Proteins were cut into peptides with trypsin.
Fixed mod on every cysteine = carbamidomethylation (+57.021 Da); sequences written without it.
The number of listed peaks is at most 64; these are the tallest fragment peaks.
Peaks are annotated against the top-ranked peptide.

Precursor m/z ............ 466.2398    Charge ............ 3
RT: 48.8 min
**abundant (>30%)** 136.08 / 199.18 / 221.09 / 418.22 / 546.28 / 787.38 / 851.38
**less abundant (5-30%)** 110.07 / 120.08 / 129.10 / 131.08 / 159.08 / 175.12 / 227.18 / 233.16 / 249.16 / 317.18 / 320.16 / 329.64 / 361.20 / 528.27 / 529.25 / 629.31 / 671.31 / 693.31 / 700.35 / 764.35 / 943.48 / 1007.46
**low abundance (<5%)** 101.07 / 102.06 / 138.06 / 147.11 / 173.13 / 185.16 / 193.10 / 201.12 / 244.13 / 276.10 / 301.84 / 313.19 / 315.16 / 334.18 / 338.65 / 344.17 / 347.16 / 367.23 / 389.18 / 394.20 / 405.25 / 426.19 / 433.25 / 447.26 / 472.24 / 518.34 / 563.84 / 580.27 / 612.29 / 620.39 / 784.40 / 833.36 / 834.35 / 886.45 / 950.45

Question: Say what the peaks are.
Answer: 131.08 internal SA-CO | 136.08 imm Y | 159.08 internal SA | 175.12 y1 | 193.10 internal YG-CO | 199.18 a2 | 221.09 internal YG | 227.18 b2 | 244.13 internal GVS | 276.10 internal M[+15.9949]Q | 315.16 y5-CH4SO^2+ | 320.16 internal YGV | 334.18 internal IYG | 338.65 y5-NH3^2+ | 344.17 y2-NH3 | 347.16 y5^2+ | 361.20 y2 | 394.20 y7-CH4SO^2+ | 418.22 y3 | 426.19 y7^2+ | 433.25 internal IYGV | 447.26 b4 | 528.27 y4-H2O | 529.25 y4-NH3 | 546.28 y4 | 629.31 y5-CH4SO | 693.31 y5 | 700.35 y6-CH4SO | 764.35 y6 | 787.38 y7-CH4SO | 833.36 y7-H2O | 834.35 y7-NH3 | 851.38 y7 | 886.45 y8-CH4SO | 943.48 y9-CH4SO | 950.45 y8 | 1007.46 y9

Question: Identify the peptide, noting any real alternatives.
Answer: LIYGVSAM[+15.9949]QGWR (firm)

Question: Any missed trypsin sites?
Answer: No site was missed.

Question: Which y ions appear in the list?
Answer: y1, y2, y3, y4, y5, y6, y7, y8 and y9.

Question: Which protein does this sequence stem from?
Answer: Protein phosphatase 2C homolog 2 (SMACR_06516, A0A8S8ZGC1), residues 22 to 33.

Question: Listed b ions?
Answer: b2 and b4.